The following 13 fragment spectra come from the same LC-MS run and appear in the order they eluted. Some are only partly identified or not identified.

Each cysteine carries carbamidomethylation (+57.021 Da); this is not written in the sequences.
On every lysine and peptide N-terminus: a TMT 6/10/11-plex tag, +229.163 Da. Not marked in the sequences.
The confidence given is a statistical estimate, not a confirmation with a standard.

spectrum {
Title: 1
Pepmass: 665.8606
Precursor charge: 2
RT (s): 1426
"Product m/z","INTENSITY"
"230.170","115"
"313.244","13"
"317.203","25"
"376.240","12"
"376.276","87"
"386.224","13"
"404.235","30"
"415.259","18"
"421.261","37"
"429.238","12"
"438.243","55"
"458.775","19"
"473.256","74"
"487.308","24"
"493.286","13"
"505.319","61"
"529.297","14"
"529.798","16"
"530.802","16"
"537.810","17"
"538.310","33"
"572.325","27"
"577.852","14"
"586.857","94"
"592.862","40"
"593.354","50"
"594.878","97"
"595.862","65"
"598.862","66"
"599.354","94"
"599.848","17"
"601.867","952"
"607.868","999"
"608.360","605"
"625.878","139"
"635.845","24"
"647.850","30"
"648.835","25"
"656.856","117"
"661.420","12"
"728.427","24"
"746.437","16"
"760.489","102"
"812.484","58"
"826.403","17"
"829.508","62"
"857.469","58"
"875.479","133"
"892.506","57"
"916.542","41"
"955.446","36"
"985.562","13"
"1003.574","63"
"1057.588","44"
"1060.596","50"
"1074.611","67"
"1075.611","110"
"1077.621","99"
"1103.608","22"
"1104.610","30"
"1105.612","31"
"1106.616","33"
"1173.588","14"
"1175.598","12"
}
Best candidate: SSS[+79.9663]VREK
Probability: 99%
Other contenders: none found
Elemental formula: C47[13C]8H98N13[15N]2O20P | Bond coverage: 6 of 6 | Measured neutral mass: 1329.707 Da
Interpreted peaks:
230.170 cleaved tag
317.203 b1
376.240 a2
376.276 y1
386.224 b2-H2O
404.235 b2
415.259 y5-H3PO4++
429.238 b6-H3PO4++
458.775 y6-H3PO4++
473.256 b3-H3PO4
487.308 y2-H2O
505.319 y2
572.325 b4-H3PO4
656.856 parent-H2O++
661.420 y3
728.427 b5-H3PO4
760.489 y4
826.403 b5
829.508 y5-H3PO4
857.469 b6-H3PO4
916.542 y6-H3PO4
955.446 b6

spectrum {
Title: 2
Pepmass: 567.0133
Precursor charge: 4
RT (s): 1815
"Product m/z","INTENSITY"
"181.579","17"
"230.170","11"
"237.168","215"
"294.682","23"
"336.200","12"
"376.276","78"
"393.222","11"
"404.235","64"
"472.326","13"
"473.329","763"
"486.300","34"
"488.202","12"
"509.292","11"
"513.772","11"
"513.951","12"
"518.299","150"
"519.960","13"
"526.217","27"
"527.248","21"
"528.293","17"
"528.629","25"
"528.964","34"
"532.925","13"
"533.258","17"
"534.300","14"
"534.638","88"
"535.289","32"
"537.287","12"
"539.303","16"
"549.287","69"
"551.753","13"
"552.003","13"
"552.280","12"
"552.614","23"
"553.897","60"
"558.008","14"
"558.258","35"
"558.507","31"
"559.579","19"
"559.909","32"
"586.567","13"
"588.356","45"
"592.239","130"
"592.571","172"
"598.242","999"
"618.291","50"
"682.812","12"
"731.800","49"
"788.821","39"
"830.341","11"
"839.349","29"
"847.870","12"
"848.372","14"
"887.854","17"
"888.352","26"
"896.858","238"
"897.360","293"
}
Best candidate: RDRS[+79.9663]ENS[+79.9663]VENTDPK
Probability: 90%
Other contenders: none found
Elemental formula: C80[13C]8H149N25[15N]2O38P2 | Bond coverage: 5 of 13 | Measured neutral mass: 2264.024 Da
Interpreted peaks:
230.170 cleaved tag
237.168 y2++
294.682 y3++
336.200 y4-H2O++
376.276 y1
393.222 y5-H2O++
473.329 y2
488.202 b9+++
526.217 b10+++
588.356 y3
598.242 b12+++
618.291 b8-H3PO4++
682.812 b9-H3PO4++
731.800 b9++
788.821 b10++
830.341 b11-H2O++
839.349 b11++
847.870 b12-H3PO4++
848.372 b12-H3PO4++ 13C
887.854 b12-H2O++
888.352 b12-NH3++
896.858 b12++
897.360 b12++ 13C

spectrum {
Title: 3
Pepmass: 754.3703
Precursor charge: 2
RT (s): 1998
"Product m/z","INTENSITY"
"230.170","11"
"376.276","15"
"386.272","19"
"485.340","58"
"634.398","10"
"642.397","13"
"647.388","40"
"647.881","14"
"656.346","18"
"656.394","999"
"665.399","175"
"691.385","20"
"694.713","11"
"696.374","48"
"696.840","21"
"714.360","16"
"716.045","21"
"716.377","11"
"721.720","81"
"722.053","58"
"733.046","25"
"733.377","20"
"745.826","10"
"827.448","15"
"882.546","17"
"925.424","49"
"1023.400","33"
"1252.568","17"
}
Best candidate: RVPS[+79.9663]SS[+79.9663]EK
Probability: 35%
Other contenders: RVPSS[+79.9663]S[+79.9663]EK (25%); RVPS[+79.9663]S[+79.9663]SEK (25%)
Localization is not certain.
Measured neutral mass: 1506.726 Da
Interpreted peaks for the first candidate:
230.170 cleaved tag
376.276 y1
386.272 b1
485.340 b2
925.424 y6-H3PO4
1023.400 y6

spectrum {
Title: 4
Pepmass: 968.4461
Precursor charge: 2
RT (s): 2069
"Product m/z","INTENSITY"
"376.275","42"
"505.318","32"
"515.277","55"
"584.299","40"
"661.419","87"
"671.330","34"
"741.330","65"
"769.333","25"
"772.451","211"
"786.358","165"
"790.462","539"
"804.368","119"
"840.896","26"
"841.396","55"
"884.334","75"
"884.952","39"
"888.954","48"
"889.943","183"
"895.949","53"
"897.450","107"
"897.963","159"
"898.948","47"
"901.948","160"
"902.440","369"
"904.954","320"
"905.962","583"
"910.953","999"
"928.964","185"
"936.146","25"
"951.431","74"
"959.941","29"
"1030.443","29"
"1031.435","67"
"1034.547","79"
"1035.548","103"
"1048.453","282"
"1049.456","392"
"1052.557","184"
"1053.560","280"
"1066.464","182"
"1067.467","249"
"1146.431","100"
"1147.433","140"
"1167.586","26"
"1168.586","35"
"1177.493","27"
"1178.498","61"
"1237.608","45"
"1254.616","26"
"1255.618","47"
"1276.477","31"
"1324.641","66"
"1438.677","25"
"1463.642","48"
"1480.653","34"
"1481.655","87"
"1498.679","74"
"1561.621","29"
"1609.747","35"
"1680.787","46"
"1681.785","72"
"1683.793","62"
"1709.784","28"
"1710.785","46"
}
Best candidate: GNNS[+79.9663]SDFDEREK
Probability: 85%
Other contenders: GNNSS[+79.9663]DFDEREK (10%)
Localization is not certain.
Elemental formula: C71[13C]8H125N20[15N]2O32P | Bond coverage: 8 of 11 | Measured neutral mass: 1934.878 Da
Interpreted peaks for the first candidate:
376.275 y1
505.318 y2
515.277 b3
584.299 y7++
661.419 y3
671.330 b5-H3PO4
772.451 y4-H2O
786.358 b6-H3PO4
790.462 y4
884.334 b6
959.941 parent-NH3++
1034.547 y6-H2O
1048.453 b8-H3PO4
1052.557 y6
1146.431 b8
1147.433 b8 13C
1167.586 y7
1168.586 y7 13C
1177.493 b9-H3PO4
1254.616 y8

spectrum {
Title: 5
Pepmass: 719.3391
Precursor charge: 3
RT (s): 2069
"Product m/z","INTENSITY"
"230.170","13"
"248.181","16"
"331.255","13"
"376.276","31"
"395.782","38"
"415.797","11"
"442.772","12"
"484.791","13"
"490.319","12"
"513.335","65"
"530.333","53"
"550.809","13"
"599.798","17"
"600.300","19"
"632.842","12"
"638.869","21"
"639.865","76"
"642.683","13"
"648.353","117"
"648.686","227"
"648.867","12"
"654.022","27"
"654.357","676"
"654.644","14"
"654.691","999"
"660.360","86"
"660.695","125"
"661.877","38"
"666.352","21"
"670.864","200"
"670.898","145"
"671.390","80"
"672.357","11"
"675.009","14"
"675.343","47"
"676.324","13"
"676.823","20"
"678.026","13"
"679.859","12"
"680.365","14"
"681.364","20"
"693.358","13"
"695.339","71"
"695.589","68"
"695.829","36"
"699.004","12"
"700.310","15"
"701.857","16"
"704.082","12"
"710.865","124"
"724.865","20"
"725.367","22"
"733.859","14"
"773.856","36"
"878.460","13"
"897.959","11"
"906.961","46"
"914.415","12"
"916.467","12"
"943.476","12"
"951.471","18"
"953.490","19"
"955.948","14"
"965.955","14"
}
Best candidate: NKNS[+79.9663]TDYS[+79.9663]DHK
Probability: 55%
Other contenders: NKNS[+79.9663]TDY[+79.9663]SDHK (20%); NKNST[+79.9663]DYS[+79.9663]DHK (5%); NKNS[+79.9663]T[+79.9663]DYSDHK (5%)
Localization is not certain.
Measured neutral mass: 2154.995 Da
Interpreted peaks for the first candidate:
230.170 cleaved tag
376.276 y1
442.772 b4-H3PO4++
513.335 y2
550.809 b6-H3PO4++
599.798 b6++
600.300 b6++ 13C

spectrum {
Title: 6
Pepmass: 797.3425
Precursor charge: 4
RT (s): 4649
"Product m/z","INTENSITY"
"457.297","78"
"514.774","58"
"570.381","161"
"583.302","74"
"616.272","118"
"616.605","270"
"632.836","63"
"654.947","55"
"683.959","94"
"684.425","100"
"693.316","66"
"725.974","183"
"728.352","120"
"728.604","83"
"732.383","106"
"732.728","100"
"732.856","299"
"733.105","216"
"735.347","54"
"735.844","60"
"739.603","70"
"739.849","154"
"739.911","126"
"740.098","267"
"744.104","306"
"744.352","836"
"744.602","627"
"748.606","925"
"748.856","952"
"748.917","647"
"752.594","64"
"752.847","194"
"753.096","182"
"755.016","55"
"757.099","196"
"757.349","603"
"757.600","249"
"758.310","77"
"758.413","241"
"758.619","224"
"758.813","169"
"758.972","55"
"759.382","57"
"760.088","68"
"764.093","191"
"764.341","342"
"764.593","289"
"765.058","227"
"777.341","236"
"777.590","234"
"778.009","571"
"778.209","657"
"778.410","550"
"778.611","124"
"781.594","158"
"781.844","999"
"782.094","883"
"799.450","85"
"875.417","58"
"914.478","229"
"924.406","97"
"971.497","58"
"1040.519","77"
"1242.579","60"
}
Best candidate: NILNDDGS[+79.9663]SDGNDT[+79.9663]DVHSM[+15.9949]FDRK
Probability: 40%
Other contenders: NILNDDGS[+79.9663]S[+79.9663]DGNDTDVHSM[+15.9949]FDRK (30%); NILNDDGSS[+79.9663]DGNDT[+79.9663]DVHSM[+15.9949]FDRK (20%)
Localization is not certain.
Measured neutral mass: 3185.341 Da
Interpreted peaks for the first candidate:
457.297 b2
514.774 y6++
570.381 b3
583.302 y7++
616.272 y13+++
632.836 y8++
684.425 b4
799.450 b5
914.478 b6
971.497 b7
1040.519 b8-H3PO4
1242.579 b10-H3PO4

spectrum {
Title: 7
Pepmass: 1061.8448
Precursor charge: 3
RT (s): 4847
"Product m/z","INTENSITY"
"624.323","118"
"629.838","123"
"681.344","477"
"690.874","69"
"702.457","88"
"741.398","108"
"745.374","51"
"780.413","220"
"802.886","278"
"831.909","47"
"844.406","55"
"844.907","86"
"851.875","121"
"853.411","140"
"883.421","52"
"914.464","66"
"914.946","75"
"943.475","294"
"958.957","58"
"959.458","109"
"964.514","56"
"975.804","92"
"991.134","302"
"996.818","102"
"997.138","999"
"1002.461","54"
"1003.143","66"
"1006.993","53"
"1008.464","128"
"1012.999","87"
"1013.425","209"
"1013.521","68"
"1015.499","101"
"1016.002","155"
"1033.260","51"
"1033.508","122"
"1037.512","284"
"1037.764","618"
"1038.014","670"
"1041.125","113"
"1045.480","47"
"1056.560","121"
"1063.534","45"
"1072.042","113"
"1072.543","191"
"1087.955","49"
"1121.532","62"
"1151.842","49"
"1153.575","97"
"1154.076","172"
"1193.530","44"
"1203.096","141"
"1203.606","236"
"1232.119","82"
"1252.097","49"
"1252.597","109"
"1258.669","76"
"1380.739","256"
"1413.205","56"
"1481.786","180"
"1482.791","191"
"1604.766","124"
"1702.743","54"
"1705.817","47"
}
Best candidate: KDETAAS[+79.9663]DCADTPNILYVGPHQSR
Probability: 45%
Other contenders: KDET[+79.9663]AASDCADTPNILYVGPHQSR (40%)
Localization is not certain.
Measured neutral mass: 3182.513 Da
Interpreted peaks for the first candidate:
624.323 y5
629.838 b8-H3PO4++
681.344 y6
690.874 y12++
702.457 b2
741.398 y13++
745.374 b10-H3PO4++
780.413 y7
802.886 b11-H3PO4++
851.875 b11++
853.411 b12-H3PO4++
943.475 y8
958.957 b14-H3PO4++
959.458 b14-H3PO4++ 13C
1015.499 b15-H3PO4++
1016.002 b15-H3PO4++ 13C
1056.560 y9
1072.042 b16-H3PO4++
1072.543 b16-H3PO4++ 13C
1153.575 b17-H3PO4++
1154.076 b17-H3PO4++ 13C
1252.097 b18++
1252.597 b18++ 13C
1258.669 b8-H3PO4
1380.739 y12
1481.786 y13
1482.791 y13 13C
1604.766 b11-H3PO4
1702.743 b11
1705.817 b12-H3PO4

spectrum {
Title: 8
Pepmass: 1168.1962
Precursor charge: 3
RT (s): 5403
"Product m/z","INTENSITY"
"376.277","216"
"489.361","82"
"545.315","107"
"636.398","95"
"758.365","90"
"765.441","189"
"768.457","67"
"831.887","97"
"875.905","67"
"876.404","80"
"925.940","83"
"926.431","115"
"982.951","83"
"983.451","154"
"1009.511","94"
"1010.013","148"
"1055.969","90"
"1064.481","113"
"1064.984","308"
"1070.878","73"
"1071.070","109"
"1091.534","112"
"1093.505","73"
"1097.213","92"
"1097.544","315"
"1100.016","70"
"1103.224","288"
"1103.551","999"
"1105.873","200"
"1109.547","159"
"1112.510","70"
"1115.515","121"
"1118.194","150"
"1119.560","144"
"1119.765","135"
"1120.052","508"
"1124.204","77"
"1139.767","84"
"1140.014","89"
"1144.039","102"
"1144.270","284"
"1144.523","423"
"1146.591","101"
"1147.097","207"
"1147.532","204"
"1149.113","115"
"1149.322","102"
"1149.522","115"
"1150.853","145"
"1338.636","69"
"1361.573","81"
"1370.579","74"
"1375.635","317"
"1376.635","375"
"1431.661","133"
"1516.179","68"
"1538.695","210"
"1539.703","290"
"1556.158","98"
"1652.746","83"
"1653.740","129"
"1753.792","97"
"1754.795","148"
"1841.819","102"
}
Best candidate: GNQNDSTNDSIYNTSSNNSS[+79.9663]NTLEM[+15.9949]LK
Probability: 30%
Other contenders: GNQNDSTNDSIYNTSSNNS[+79.9663]SNTLEM[+15.9949]LK (20%); GNQNDSTNDSIYNTSS[+79.9663]NNSSNTLEM[+15.9949]LK (15%); GNQNDSTNDSIYNTSSNNSSNT[+79.9663]LEM[+15.9949]LK (10%)
Localization is not certain.
Measured neutral mass: 3501.567 Da
Interpreted peaks for the first candidate:
376.277 y1
489.361 y2
636.398 y3
758.365 b5
765.441 y4
831.887 y12++
982.951 y15++
983.451 y15++ 13C
1055.969 y16-NH3++
1064.481 y16++
1112.510 y17-NH3++
1375.635 b11
1376.635 b11 13C
1538.695 b12
1539.703 b12 13C
1652.746 b13
1653.740 b13 13C
1753.792 b14
1754.795 b14 13C

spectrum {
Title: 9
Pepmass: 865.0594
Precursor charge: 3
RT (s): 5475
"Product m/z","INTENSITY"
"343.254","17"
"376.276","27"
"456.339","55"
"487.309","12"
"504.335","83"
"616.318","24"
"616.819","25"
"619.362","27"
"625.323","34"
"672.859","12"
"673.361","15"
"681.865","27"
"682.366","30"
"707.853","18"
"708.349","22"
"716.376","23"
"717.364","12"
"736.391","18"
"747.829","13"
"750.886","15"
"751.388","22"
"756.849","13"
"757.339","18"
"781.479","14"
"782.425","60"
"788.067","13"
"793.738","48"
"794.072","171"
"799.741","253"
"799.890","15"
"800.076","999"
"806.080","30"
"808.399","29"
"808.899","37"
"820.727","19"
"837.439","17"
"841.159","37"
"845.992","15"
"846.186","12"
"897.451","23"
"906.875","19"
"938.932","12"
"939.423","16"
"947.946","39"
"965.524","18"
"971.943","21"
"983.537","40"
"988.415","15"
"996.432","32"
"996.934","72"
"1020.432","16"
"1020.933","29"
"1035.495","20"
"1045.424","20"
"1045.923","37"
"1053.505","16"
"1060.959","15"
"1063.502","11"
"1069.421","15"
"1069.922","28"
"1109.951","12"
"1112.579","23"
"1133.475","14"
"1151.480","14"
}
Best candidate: IIPNNSDEHLS[+79.9663]S[+79.9663]DYDQK
Probability: 70%
Other contenders: IIPNNS[+79.9663]DEHLSS[+79.9663]DYDQK (25%)
Localization is not certain.
Measured neutral mass: 2592.156 Da
Interpreted peaks for the first candidate:
343.254 b1
376.276 y1
456.339 b2
487.309 y2-NH3
504.335 y2
616.318 b9-H2O++
616.819 b9-H2O++ 13C
619.362 y3
625.323 b9++
672.859 b10-H2O++
673.361 b10-H2O++ 13C
681.865 b10++
682.366 b10++ 13C
716.376 b11-H3PO4++
756.849 b11-NH3++
781.479 b5
782.425 y4
897.451 y5
965.524 b7-H2O
983.537 b7
996.432 b15-H3PO4++
996.934 b15-H3PO4++ 13C
1020.432 y15-H3PO4++
1020.933 y15-H3PO4++ 13C
1045.424 b15++
1045.923 b15++ 13C
1069.421 y15++
1069.922 y15++ 13C
1112.579 b8
1133.475 y7-H3PO4

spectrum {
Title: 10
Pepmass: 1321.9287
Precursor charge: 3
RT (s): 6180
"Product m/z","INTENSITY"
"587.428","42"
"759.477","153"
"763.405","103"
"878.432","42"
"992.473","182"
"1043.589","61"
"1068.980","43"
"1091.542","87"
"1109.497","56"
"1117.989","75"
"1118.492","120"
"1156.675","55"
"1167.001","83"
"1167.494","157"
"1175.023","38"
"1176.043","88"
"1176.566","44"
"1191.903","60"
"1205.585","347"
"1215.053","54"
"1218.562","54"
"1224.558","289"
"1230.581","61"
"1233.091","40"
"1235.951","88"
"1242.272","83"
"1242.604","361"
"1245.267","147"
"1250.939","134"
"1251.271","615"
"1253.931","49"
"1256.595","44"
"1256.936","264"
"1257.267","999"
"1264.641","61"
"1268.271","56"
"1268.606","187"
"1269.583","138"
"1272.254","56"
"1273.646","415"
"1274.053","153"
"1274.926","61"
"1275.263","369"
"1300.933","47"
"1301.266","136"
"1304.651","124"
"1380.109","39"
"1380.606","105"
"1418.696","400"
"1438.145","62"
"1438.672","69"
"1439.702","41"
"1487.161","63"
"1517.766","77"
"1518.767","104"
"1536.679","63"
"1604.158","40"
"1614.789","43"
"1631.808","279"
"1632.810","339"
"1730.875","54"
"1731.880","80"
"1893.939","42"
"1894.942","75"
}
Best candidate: KGDNTS[+79.9663]LS[+79.9663]DM[+15.9949]EEEYVNVNVNVNDEEEK
Probability: 70%
Other contenders: KGDNT[+79.9663]SLS[+79.9663]DM[+15.9949]EEEYVNVNVNVNDEEEK (30%)
Localization is not certain.
Measured neutral mass: 3962.764 Da
Interpreted peaks for the first candidate:
587.428 b1
759.477 b3
763.405 y4
878.432 y5
992.473 y6
1043.589 b6-H3PO4
1091.542 y7
1156.675 b7-H3PO4
1175.023 b16-H3PO4++
1205.585 y8
1224.558 b17-H3PO4++
1304.651 y9
1380.109 b19++
1380.606 b19++ 13C
1418.696 y10
1517.766 y11
1518.767 y11 13C
1536.679 b9
1614.789 y12-NH3
1631.808 y12
1632.810 y12 13C
1730.875 y13
1731.880 y13 13C
1893.939 y14
1894.942 y14 13C

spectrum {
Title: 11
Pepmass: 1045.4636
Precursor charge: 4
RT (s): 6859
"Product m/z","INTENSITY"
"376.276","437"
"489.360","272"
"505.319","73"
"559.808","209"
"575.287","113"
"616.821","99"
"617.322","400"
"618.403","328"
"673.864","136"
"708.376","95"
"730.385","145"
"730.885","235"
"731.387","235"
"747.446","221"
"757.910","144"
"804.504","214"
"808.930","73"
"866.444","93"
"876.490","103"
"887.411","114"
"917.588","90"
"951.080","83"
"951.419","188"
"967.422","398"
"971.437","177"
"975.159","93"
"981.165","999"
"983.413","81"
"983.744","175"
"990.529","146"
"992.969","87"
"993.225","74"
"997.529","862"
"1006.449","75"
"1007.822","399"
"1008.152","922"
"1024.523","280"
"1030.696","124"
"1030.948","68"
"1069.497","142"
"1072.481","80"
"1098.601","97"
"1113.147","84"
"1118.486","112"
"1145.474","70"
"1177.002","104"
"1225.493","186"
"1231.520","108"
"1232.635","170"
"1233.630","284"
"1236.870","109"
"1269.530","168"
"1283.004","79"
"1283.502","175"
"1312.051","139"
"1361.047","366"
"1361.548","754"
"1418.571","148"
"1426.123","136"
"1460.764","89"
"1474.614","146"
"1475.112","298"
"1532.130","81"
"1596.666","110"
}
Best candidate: ESNYEDPHLNACLS[+79.9663]DS[+79.9663]NIDGVNINQNEEELK
Probability: 85%
Other contenders: none found
Elemental formula: C162[13C]8H268N44[15N]2O70P2S | Bond coverage: 9 of 30 | Measured neutral mass: 4177.825 Da
Interpreted peaks:
376.276 y1
489.360 y2
616.821 y8++
618.403 y3
730.385 y10++
730.885 y10++ 13C
731.387 y10++ 13C2
747.446 y4
876.490 y5
967.422 b6
990.529 y6
1232.635 y8

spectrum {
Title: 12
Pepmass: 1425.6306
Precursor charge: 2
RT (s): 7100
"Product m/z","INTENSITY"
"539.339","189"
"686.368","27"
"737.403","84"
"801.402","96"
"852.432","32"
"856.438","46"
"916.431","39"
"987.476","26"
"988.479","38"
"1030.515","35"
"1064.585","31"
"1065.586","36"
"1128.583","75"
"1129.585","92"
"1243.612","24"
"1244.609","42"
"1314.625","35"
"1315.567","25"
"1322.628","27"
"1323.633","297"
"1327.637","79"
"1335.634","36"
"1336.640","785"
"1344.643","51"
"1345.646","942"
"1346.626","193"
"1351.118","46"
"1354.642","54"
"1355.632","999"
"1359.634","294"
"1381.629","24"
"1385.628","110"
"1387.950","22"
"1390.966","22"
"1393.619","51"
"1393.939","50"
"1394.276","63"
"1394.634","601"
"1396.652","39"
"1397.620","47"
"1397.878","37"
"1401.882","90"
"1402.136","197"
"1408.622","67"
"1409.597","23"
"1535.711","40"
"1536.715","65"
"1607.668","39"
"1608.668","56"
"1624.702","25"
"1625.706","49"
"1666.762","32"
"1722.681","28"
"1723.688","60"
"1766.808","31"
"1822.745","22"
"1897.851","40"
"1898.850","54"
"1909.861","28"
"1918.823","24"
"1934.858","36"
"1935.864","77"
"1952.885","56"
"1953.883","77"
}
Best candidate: VENNTS[+79.9663]MTEYEDVIDM[+15.9949]DYK
Probability: 65%
Other contenders: VENNT[+79.9663]SMTEYEDVIDM[+15.9949]DYK (20%); VENNTSMT[+79.9663]EYEDVIDM[+15.9949]DYK (15%)
Localization is not certain.
Measured neutral mass: 2849.247 Da
Interpreted peaks for the first candidate:
539.339 y2
686.368 b4
737.403 y4-CH4SO
801.402 y4
852.432 y5-CH4SO
856.438 b6-H3PO4
916.431 y5
987.476 b7-H3PO4
1064.585 y7-CH4SO
1065.586 y7-CH4SO 13C
1128.583 y7
1129.585 y7 13C
1243.612 y8
1354.642 y9-H2O
1355.632 y9-NH3
1535.711 y10
1536.715 y10 13C
1607.668 b11
1608.668 b11 13C
1624.702 b12-H3PO4
1625.706 b12-H3PO4 13C
1722.681 b12
1934.858 b14
1935.864 b14 13C

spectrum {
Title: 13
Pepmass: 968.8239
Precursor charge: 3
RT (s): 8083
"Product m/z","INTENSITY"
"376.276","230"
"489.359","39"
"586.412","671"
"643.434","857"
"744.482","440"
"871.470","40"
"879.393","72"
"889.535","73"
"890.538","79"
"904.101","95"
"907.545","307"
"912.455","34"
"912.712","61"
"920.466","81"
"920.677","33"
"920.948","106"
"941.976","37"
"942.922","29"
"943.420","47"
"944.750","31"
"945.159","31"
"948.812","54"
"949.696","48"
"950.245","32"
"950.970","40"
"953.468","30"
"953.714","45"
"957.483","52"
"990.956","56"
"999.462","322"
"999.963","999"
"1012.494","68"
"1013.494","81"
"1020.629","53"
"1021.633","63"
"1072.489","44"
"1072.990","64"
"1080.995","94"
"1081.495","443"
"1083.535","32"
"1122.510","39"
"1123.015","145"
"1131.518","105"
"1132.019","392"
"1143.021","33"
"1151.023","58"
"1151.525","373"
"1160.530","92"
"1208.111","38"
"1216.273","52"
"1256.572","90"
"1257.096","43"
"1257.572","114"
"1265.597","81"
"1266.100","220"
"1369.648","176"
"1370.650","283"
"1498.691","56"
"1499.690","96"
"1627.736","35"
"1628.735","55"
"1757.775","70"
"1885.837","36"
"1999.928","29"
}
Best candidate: ISNSS[+79.9663]TIDEIEEEQLYTGPLK
Probability: 55%
Other contenders: ISNS[+79.9663]STIDEIEEEQLYTGPLK (20%); ISNSST[+79.9663]IDEIEEEQLYTGPLK (15%); IS[+79.9663]NSSTIDEIEEEQLYTGPLK (10%)
Localization is not certain.
Measured neutral mass: 2903.450 Da
Interpreted peaks for the first candidate:
376.276 y1
489.359 y2
586.412 y3
643.434 y4
744.482 y5
889.535 y6-H2O
890.538 y6-H2O 13C
907.545 y6
1012.494 b7
1013.494 b7 13C
1020.629 y7
1021.633 y7 13C
1256.572 b9
1257.572 b9 13C
1369.648 b10
1370.650 b10 13C
1498.691 b11
1499.690 b11 13C
1627.736 b12
1628.735 b12 13C

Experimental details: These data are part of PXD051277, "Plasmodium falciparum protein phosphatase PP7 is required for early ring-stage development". The material is from Plasmodium falciparum 3D7. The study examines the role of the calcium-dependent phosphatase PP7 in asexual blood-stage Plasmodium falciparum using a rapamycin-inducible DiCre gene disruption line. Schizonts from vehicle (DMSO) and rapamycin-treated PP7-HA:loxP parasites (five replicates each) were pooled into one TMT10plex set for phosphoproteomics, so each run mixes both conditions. Recorded for this sample: strain: 3D7 DiCre PP7-HA:loxP; material: schizonts (saponin-lysed parasite pellet); medium: RPMI 1640 with Albumax II in human erythrocytes; extract: SMOAC phosphopeptide enrichment, basic reversed-phase fractionation; tmt channels: vehicle (DMSO) vs rapamycin-induced PP7 disruption, 5 each; fraction: fraction 4. Cleavage enzyme: trypsin. Acquisition details: instrument Orbitrap Eclipse, fragmentation CID.